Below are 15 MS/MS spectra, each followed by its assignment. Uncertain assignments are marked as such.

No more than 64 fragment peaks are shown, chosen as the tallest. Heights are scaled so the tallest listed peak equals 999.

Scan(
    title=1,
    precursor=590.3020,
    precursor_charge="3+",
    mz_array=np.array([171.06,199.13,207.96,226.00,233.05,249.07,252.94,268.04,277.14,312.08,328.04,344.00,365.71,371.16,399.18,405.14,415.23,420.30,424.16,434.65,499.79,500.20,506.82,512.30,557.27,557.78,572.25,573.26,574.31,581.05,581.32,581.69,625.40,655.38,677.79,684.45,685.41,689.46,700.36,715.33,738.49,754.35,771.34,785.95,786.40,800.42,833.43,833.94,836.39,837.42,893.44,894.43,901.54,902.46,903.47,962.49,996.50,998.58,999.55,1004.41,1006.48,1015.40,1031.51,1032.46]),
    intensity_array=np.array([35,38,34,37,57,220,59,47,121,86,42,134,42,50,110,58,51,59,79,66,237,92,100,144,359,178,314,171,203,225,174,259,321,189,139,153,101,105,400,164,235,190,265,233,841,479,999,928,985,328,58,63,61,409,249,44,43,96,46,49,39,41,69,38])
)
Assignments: b3-H2O+ = 268.04, y3+ = 399.18, b4+ = 415.23, b8++ = 434.65, y8++ = 499.79, y4+ = 512.30, y9++ = 557.27, y5+ = 625.40, y11++ = 677.79, y6+ = 738.49, b13++ or b7-NH3+ = 754.35, b7+ = 771.34, y7+ = 901.54, y8+ = 998.58, y8+ isotope = 999.55, b9+ = 1031.51, b9+ isotope = 1032.46
Possible sequences:
1. MT[Dehydrated]AELENPYILLHDK, 25%
2. MTAE[Dehydrated]LENPYILLHDK, 10%
3. something else, 65%
The site of the modification is ambiguous.
Measured neutral mass: 1767.884 Da

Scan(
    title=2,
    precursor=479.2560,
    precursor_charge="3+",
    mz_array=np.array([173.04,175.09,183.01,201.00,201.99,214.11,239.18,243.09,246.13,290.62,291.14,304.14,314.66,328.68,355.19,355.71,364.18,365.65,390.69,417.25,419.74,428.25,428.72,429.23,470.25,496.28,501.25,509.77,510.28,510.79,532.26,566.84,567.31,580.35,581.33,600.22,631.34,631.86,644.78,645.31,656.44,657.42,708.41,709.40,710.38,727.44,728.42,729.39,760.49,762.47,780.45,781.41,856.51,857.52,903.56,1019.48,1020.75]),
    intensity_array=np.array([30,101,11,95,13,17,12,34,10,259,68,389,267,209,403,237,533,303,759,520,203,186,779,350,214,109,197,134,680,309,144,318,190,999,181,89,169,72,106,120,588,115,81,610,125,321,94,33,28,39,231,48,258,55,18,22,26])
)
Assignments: y1+ = 175.09, y4++ = 290.62, y2+ = 304.14, b6++ = 328.68, y5++ or b7-H2O++ = 355.19, b7++ = 364.18, y6++ = 390.69, y3+ = 417.25, b8-H2O++ = 419.74, b8++ = 428.72, b4+ = 470.25, b9-H2O++ = 501.25, b9++ = 510.28, b10++ = 566.84, y4+ = 580.35, y4+ isotope = 581.33, b11++ = 631.34, b6+ = 656.44, b6+ isotope = 657.42, y5+ = 709.40, y5+ isotope = 710.38, b7+ = 727.44, b7+ isotope = 728.42, y6-H2O+ = 762.47, y6+ = 780.45, y6+ isotope = 781.41, b8+ = 856.51, b8+ isotope = 857.52, b9+ = 1019.48
Possible sequences:
1. LRAESVAQ[Deamidated]YLER, 99%
Precursor error: -0.4 ppm | Bond coverage: 7 of 11 | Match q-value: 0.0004 | Measured neutral mass: 1434.746 Da | Order not shown by the fragments: L1-E4, S5-V6

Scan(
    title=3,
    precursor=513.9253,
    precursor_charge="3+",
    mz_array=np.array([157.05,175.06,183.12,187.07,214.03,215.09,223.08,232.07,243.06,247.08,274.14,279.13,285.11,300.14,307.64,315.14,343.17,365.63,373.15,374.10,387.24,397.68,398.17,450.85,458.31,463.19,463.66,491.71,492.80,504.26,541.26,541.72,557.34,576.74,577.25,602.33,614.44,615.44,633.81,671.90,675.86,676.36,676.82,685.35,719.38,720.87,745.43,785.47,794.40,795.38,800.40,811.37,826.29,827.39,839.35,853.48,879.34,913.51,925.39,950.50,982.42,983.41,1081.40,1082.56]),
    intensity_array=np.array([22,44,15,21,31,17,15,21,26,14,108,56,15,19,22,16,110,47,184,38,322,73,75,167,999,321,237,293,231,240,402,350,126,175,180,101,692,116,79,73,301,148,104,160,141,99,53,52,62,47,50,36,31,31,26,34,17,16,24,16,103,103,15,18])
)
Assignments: y1-H2O+ = 157.05, y1+ = 175.06, y2+ = 274.14, y5++ = 279.13, b3+ = 285.11, y6++ = 307.64, y7++ = 373.15, y3+ = 387.24, b7++ = 398.17, y4+ = 458.31, b8++ = 463.66, b10++ = 541.72, y5+ = 557.34, b11++ = 577.25, y6+ = 614.44, y6+ isotope = 615.44, b12++ = 633.81, y12-H2O++ = 676.36, y12++ = 685.35, y13++ = 720.87, y7+ = 745.43
Possible sequences:
1. VANHDQ[Deamidated]EMGVAIVR, 80%
2. VAN[Deamidated]HDQEMGVAIVR, 15%
The site of the modification is ambiguous.
Protein match: Chaperonin GroEL (groEL, A0A1E7YW66) | Protein positions: 431-444 | Measured neutral mass: 1538.754 Da

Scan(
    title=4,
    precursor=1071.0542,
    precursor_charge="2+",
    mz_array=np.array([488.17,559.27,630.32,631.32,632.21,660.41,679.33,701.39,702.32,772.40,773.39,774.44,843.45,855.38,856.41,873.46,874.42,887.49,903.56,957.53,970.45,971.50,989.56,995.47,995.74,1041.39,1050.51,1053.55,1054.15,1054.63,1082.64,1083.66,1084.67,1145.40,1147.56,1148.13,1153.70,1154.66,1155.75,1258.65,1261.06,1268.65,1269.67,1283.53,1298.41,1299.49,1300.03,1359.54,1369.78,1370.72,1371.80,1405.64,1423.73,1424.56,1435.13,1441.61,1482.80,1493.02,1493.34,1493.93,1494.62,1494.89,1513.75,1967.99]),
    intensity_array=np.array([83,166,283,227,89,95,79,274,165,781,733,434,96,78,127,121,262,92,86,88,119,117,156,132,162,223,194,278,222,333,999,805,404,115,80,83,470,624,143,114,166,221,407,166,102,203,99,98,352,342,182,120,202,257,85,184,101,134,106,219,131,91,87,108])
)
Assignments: b4+ = 488.17, b5+ = 559.27, b6+ = 630.32, y7+ = 660.41, b7+ = 701.39, b8+ = 772.40, b9-H2O+ = 855.38, b9-NH3+ = 856.41, b9+ = 873.46, y20++ = 957.53, b10-H2O+ = 970.45, b11-H2O+ = 1041.39, y11+ = 1082.64, y11+ isotope = 1083.66, y12+ = 1153.70, y13+ = 1268.65, y14+ = 1369.78, y14+ isotope = 1370.72, y15-NH3+ = 1423.73, y16-H2O+ = 1493.93
Possible sequences:
1. [Carbamyl]-AIMEAAAATDAPVILQASAGAR, 90%
Precursor error: -0.4 ppm | Bond coverage: 10 of 21 | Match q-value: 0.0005 | Protein match: Fructose-1,6-bisphosphate aldolase (BAE27_14750, A0A1E7YIX5) | Protein positions: 33-54 | Measured neutral mass: 2140.094 Da | Order not shown by the fragments: A1-I2, M3-E4, P12-L15, Q16-R22

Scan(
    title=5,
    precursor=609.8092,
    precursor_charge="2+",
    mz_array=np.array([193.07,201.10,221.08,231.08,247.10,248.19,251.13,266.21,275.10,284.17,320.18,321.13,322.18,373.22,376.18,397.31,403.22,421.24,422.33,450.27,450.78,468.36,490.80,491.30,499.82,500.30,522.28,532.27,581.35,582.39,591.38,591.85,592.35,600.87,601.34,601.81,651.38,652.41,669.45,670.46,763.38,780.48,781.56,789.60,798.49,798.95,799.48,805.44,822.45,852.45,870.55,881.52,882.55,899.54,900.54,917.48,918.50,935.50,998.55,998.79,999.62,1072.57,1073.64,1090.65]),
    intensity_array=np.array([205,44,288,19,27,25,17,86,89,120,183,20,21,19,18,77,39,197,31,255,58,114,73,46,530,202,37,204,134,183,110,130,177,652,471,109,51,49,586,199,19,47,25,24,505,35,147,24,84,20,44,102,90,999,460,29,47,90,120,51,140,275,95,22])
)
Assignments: a2+ = 193.07, b2+ = 221.08, y2-H2O+ = 266.21, y2+ = 284.17, b3+ = 320.18, y3+ = 397.31, b4-H2O+ = 403.22, b4+ = 421.24, b4+ isotope = 422.33, y8++ or y4-H2O+ = 450.27, y4+ = 468.36, y9-H2O++ = 490.80, y9++ = 499.82, a5+ = 522.28, b5-H2O+ = 532.27, y10++ = 581.35, y5+ = 582.39, prec-H2O++ = 600.87, y6-H2O+ = 651.38, y6+ = 669.45, y6+ isotope = 670.46, y7-H2O+ = 780.48, y7-H2O+ isotope = 781.56, y7+ = 798.49, b8-NH3+ = 805.44, b8+ = 822.45, y8-H2O+ = 881.52, y8+ = 899.54, y8+ isotope = 900.54, b9-H2O+ = 917.48, b9-NH3+ = 918.50, b9+ = 935.50, y9+ = 998.55, b10+ = 1072.57, b10+ isotope = 1073.64
Possible sequences:
1. GYVTQ[Deamidated]SNALHK, 99%
Precursor error: -0.2 ppm | Bond coverage: 10 of 10 | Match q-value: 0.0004 | Measured neutral mass: 1217.604 Da | Order not shown by the fragments: none

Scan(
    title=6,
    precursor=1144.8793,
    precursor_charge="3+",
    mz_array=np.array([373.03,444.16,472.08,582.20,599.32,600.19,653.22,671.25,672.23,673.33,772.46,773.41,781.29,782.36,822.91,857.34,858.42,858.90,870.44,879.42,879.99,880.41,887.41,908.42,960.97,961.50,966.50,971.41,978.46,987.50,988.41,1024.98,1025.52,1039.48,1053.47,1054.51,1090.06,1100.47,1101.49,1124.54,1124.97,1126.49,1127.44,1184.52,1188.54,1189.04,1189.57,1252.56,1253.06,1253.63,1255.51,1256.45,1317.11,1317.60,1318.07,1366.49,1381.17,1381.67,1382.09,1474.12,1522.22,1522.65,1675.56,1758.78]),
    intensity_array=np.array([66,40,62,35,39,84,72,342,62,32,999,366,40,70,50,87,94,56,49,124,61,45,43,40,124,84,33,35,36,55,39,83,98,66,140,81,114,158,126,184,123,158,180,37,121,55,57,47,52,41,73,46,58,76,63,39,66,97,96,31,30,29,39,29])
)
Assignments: b4-NH3+ = 373.03, b6-H2O+ = 582.20, b6+ = 600.19, y6-H2O+ = 653.22, y6+ = 671.25, y6+ isotope = 672.23, y7-H2O+ = 781.29, y7-NH3+ = 782.36, b15++ = 822.91, b16-H2O++ = 870.44, b16++ = 879.42, b17++ = 960.97, b9+ = 987.50, b9+ isotope = 988.41, b18++ = 1025.52, y9-NH3+ = 1039.48, b20++ = 1124.97, y10+ = 1184.52, b21++ = 1189.04, b22++ = 1253.06, y11+ = 1255.51, y11+ isotope = 1256.45, b23++ = 1317.60, y12-NH3+ = 1366.49, b24++ = 1381.67, y26++ = 1522.22, y14+ = 1675.56
Possible sequences:
1. GGFQPLHLHPVNFEALYQ[Deamidated]QAQQEQGQHTTQ, 35%
2. GGFQPLHLHPVNFEALYQQ[Deamidated]AQQEQGQHTTQ, 25%
3. GGFQPLHLHPVNFEALYQQAQQEQGQHTTQ via the M+1 peak, 5%
4. GGFQPLHLHPVN[Deamidated]FEALYQQAQQEQGQHTTQ, 5%
5. something else, 30%
Measured neutral mass: 3431.616 Da

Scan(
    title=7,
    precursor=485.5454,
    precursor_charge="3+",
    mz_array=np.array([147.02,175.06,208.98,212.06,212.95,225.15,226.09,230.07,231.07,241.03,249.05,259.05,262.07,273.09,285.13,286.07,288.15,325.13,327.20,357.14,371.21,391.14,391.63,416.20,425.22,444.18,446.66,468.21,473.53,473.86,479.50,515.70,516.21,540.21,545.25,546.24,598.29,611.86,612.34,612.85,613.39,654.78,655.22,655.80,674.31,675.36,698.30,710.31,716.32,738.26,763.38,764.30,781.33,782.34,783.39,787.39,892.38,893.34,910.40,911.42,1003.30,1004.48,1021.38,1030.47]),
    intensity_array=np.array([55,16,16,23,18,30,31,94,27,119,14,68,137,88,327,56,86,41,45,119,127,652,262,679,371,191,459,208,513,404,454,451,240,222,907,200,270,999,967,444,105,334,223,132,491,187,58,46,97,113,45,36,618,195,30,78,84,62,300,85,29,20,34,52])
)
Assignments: y1+ = 147.02, y2+ = 262.07, b4++ = 273.09, b2+ = 285.13, y7++ = 391.14, b3+ = 416.20, y3+ = 425.22, prec-H2O+++ = 479.50, b9++ = 515.70, y4+ = 540.21, b4+ = 545.25, b4+ isotope = 546.24, b11++ = 654.78, b5+ = 674.31, b5+ isotope = 675.36, y6+ = 710.31, y7-H2O+ = 763.38, y7+ = 781.33, y7+ isotope = 782.34, y8-H2O+ = 892.38, y8+ = 910.40, y8+ isotope = 911.42, y9-H2O+ = 1021.38, b9+ = 1030.47
Possible sequences:
1. RQMEEAT[Dehydrated]SDYDK, 50%
2. RQMEEATS[Dehydrated]DYDK, 35%
The site of the modification is ambiguous.
Protein match: Chaperonin GroEL (groEL, A0A1E7YW66) | Protein positions: 351-362 | Measured neutral mass: 1453.614 Da

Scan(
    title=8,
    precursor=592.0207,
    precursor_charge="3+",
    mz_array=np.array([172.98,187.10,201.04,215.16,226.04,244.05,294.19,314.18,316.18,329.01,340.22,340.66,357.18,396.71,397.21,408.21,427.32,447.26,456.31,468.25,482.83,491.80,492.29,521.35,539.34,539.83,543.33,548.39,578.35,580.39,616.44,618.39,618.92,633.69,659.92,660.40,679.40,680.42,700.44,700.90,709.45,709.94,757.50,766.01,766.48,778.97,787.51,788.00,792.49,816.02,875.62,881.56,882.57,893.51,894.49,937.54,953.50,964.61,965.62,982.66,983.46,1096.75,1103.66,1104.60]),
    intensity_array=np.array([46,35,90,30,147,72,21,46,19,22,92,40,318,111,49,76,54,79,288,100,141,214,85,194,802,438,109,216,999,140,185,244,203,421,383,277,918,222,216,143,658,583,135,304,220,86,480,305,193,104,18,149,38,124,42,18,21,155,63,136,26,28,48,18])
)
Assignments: b2+ = 244.05, y2+ = 294.19, y6++ or b3-NH3+ = 340.22, b3+ = 357.18, y7++ = 396.71, y3+ = 408.21, y8++ = 447.26, b4+ = 456.31, b9-H2O++ = 482.83, b9++ = 491.80, y4+ = 521.35, b10-H2O++ = 539.34, b5+ = 543.33, b10++ = 548.39, y5+ = 578.35, y11++ = 616.44, b12-H2O++ = 618.39, y12++ = 659.92, y6+ = 679.40, y6+ isotope = 680.42, y13-H2O++ = 700.44, y13++ = 709.45, y14++ = 766.01, y7+ = 792.49, b8+ = 881.56, b8+ isotope = 882.57, y8+ = 893.51, y8+ isotope = 894.49, b9-H2O+ = 964.61, b9+ = 982.66, b9+ isotope = 983.46, y10+ = 1103.66, y10+ isotope = 1104.60
Possible sequences:
1. [Carbamyl]-TVLVSKPITITGINFK, 75%
2. something else, 25%
Measured neutral mass: 1773.040 Da

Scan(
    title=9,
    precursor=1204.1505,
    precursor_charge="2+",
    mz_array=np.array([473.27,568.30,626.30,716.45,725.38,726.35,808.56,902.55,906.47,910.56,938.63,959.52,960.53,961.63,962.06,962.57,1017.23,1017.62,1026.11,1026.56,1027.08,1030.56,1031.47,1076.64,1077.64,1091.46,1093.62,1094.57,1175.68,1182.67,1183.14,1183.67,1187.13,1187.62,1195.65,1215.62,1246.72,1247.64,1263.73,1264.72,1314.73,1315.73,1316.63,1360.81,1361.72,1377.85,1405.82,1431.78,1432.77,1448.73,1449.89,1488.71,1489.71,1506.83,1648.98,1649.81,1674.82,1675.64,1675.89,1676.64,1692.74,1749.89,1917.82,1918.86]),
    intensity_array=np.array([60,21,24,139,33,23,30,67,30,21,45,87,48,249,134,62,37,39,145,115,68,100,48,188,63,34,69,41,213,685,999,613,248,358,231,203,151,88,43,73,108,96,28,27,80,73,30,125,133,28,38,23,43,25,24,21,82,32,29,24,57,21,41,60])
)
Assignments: y4+ = 473.27, y7+ = 716.45, y9+ = 902.55, y10+ = 959.52, y10+ isotope = 960.53, y19++ = 961.63, y20++ = 1026.11, y11+ = 1030.56, y11+ isotope = 1031.47, b9-NH3+ = 1076.64, b9-NH3+ isotope = 1077.64, b9+ = 1093.62, b9+ isotope = 1094.57, b10-NH3+ = 1175.68, y13+ = 1215.62, b11-NH3+ = 1246.72, b11-NH3+ isotope = 1247.64, b11+ = 1263.73, y14+ = 1314.73, y14+ isotope = 1315.73, b12-NH3+ = 1360.81, b12+ = 1377.85, b13-NH3+ = 1431.78, b13-NH3+ isotope = 1432.77, b13+ = 1448.73, b14-NH3+ = 1488.71, b16-NH3+ = 1674.82, b16-NH3+ isotope = 1675.64
Possible sequences:
1. [Carbamyl]-AIEEPLRQIVANAGGEGSVVLNK, 80%
2. something else, 20%
Measured neutral mass: 2406.286 Da

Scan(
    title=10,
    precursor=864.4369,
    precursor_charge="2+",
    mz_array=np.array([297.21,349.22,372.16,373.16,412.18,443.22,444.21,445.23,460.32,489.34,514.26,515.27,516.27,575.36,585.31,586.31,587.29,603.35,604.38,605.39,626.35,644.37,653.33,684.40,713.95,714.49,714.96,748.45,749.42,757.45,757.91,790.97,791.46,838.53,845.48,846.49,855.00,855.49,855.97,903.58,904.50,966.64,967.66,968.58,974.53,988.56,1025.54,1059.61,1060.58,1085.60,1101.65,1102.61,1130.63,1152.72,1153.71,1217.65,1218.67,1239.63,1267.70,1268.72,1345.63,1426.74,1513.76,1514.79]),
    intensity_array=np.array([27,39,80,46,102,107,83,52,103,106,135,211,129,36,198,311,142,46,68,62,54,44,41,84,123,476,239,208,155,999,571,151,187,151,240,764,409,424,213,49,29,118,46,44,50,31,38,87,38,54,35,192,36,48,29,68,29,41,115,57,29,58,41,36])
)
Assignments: y3+ = 489.34, y4-H2O+ = 585.31, y4-NH3+ = 586.31, y4-NH3+ isotope = 587.29, y4+ = 603.35, b6+ = 626.35, y5-H2O+ = 714.49, y12-H2O++ = 748.45, y12++ = 757.45, b13++ = 791.46, y6+ = 845.48, prec-H2O++ = 855.49, y7+ = 974.53, y8-NH3+ = 1085.60, y8+ = 1102.61, y9+ = 1217.65, y9+ isotope = 1218.67, b11+ = 1239.63, y10+ = 1345.63, y12+ = 1513.76, y12+ isotope = 1514.79
Possible sequences:
1. LTPAQDQELQ[Deamidated]NWRK, 50%
2. LTPAQDQELQN[Deamidated]WRK, 45%
The site of the modification is ambiguous.
Measured neutral mass: 1726.859 Da

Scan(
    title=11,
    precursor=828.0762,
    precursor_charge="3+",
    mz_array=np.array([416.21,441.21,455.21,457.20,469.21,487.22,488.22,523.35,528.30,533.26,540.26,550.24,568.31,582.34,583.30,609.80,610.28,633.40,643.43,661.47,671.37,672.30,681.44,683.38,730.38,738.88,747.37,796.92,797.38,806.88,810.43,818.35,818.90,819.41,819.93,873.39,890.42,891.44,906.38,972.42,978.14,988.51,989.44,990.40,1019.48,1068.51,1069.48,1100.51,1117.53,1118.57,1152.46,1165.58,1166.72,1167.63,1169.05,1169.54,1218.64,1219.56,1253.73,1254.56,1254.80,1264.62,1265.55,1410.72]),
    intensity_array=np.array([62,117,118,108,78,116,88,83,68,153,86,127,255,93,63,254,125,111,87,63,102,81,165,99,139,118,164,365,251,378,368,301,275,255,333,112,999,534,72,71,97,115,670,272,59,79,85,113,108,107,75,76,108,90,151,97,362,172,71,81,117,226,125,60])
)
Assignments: y5+ = 533.26, b5-NH3+ = 540.26, y11++ = 609.80, y6+ = 661.47, b12++ = 683.38, b13++ = 747.37, b14++ = 796.92, y8-NH3+ = 873.39, y8+ = 890.42, y8+ isotope = 891.44, y16++ = 906.38, y9-NH3+ = 972.42, b9+ = 988.51, y9+ = 989.44, y9+ isotope = 990.40, y10-NH3+ = 1100.51, y10+ = 1117.53, b21++ = 1169.05, y11+ = 1218.64, y11+ isotope = 1219.56, b11+ = 1264.62, b11+ isotope = 1265.55
Possible sequences:
1. VTKVEN[Deamidated]GQMYITQVNDQGETVK, 65%
2. VTKVENGQ[Deamidated]MYITQVNDQGETVK, 30%
The site of the modification is ambiguous.
Protein match: Sulfide-quinone reductase (BAE27_14210, A0A1E7YUC4) | Protein positions: 228-249 | Measured neutral mass: 2481.207 Da

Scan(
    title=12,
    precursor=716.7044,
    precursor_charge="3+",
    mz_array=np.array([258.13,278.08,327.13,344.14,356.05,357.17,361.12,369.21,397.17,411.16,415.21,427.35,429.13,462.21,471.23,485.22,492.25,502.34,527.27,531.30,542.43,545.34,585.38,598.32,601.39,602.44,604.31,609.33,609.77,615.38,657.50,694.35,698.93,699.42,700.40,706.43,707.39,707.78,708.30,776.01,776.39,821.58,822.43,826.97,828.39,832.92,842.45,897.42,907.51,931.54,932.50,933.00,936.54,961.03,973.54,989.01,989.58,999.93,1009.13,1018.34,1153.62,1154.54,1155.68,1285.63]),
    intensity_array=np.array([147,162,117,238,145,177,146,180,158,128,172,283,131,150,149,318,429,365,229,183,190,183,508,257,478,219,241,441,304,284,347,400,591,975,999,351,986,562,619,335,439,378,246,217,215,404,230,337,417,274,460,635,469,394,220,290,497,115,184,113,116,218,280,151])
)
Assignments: b3+ = 356.05, y7++ = 411.16, b4+ = 485.22, b5+ = 598.32, y11++ = 609.33, y14++ = 776.39, y7+ = 821.58, y7+ isotope = 822.43, b15++ = 826.97, y15++ = 832.92, y16++ = 897.42, b8+ = 931.54, y17++ = 932.50, y8+ = 936.54, y18++ = 989.01
Possible sequences:
1. [Carbamyl]-QIAELGIYPALDPLDSFSR, 40%
2. something else, 60%
Measured neutral mass: 2147.091 Da

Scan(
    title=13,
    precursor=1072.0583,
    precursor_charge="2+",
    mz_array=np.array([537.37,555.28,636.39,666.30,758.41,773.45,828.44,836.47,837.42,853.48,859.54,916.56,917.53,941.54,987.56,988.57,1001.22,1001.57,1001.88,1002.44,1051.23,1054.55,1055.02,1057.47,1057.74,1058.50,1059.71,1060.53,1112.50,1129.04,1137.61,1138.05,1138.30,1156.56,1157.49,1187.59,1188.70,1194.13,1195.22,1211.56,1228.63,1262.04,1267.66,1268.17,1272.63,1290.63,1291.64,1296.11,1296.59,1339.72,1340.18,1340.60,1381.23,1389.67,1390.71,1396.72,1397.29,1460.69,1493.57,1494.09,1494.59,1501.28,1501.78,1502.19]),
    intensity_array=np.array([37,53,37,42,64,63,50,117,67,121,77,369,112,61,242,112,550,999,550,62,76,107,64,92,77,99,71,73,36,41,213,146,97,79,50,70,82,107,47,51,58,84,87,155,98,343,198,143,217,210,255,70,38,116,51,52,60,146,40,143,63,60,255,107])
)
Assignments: b5-H2O+ = 537.37, b5+ = 555.28, b6-NH3+ = 666.30, y7+ = 758.41, b8-NH3+ = 836.47, b8-NH3+ isotope = 837.42, b8+ = 853.48, y8+ = 859.54, y9+ = 916.56, y9+ isotope = 917.53, y10+ = 987.56, y10+ isotope = 988.57, y11+ = 1058.50, b11+ = 1156.56, b11+ isotope = 1157.49, y12+ = 1187.59, b13-NH3+ = 1267.66, y13-H2O+ = 1272.63, y13+ = 1290.63, y13+ isotope = 1291.64, y14+ = 1389.67, y14+ isotope = 1390.71, y15+ = 1460.69
Possible sequences:
1. VLDNLQAVCEAAGTELQAAVK, 99%
Precursor error: +1.4 ppm | Bond coverage: 10 of 20 | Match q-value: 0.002 | Protein match: Reactive intermediate/imine deaminase (BAE27_05825, A0A1E7YNQ2) | Protein positions: 55-75 | Measured neutral mass: 2142.102 Da | Order not shown by the fragments: V1-L5, E15-K21

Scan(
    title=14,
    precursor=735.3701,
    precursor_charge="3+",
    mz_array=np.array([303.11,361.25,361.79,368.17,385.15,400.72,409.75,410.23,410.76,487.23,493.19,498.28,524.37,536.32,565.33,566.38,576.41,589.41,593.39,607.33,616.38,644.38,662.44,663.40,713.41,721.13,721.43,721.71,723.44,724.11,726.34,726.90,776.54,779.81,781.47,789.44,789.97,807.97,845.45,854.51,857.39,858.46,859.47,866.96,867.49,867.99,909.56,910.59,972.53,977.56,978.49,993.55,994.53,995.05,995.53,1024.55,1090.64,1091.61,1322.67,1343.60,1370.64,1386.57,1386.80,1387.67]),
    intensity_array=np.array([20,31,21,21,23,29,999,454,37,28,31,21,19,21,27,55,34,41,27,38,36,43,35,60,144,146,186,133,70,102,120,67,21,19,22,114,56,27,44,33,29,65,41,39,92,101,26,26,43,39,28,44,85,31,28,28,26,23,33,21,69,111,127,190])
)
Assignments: y5++ = 361.25, b3-NH3+ = 368.17, b3+ = 385.15, y6++ = 409.75, b4+ = 498.28, y5+ = 721.43, y12++ = 789.44, y16++ = 1024.55, b11+ = 1386.80
Possible sequences:
1. [Carbamyl]-LNNLEYNPNRDPQVYRR, 90%
Precursor error: +0.1 ppm | Bond coverage: 6 of 16 | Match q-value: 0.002 | Measured neutral mass: 2203.088 Da | Order not shown by the fragments: Y6-D11, Q13-R17

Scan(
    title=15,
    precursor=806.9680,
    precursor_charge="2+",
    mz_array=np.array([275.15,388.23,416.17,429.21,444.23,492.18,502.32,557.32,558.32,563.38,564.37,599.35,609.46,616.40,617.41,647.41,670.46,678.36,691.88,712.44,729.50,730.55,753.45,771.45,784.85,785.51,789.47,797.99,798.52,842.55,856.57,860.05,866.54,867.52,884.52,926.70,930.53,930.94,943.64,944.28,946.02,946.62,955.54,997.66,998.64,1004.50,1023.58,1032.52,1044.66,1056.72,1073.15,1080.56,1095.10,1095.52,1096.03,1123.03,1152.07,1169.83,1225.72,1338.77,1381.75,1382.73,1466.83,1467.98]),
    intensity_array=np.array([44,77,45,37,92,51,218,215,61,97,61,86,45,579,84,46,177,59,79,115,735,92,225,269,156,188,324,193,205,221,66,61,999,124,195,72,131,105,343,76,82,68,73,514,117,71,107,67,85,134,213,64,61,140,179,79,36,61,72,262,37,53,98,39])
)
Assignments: y2+ = 275.15, y3+ = 388.23, a4+ = 416.17, b4+ = 444.23, y4+ = 502.32, b5+ = 557.32, b5+ isotope = 558.32, y5-NH3+ = 599.35, y5+ = 616.40, y5+ isotope = 617.41, b6+ = 670.46, y12++ = 678.36, y6-NH3+ = 712.44, y6+ = 729.50, y6+ isotope = 730.55, b7-H2O+ = 753.45, b7+ = 771.45, prec-H2O++ = 797.99, y7+ = 842.55, a8+ = 856.57, b8-H2O+ = 866.54, b8-H2O+ isotope = 867.52, b8+ = 884.52, y8-NH3+ = 926.70, y8+ = 943.64, b9+ = 997.66, b9+ isotope = 998.64, y9+ = 1056.72, y10+ = 1169.83, b11+ = 1225.72, b12+ = 1338.77, b13+ = 1466.83, b13+ isotope = 1467.98
Possible sequences:
1. [Carbamyl]-TLGELITILNNLQK, 90%
Precursor error: +1.2 ppm | Bond coverage: 11 of 13 | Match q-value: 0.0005 | Protein match: Uncharacterized protein (BAE27_08040, A0A1E7YMT1) | Protein positions: 104-117 | Measured neutral mass: 1611.921 Da | Order not shown by the fragments: T1-L2, G3-E4

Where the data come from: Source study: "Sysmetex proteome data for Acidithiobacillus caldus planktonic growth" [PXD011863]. Material from Acidithiobacillus caldus was analysed. Cells pelleted, proteins acetone-precipitated, urea/thiourea dissolved, reduced, alkylated, digested with LysC and trypsin, STAGE-tip cleanup; nanoUPLC HSS T3 C18, 180 min gradient, LTQ Orbitrap Elite positive mode, CID ion-trap MS/MS. Digestion of the proteins employed trypsin. Acquired on LTQ Orbitrap Elite. Fragments were measured at unit resolution, so match them within 0.5 m/z.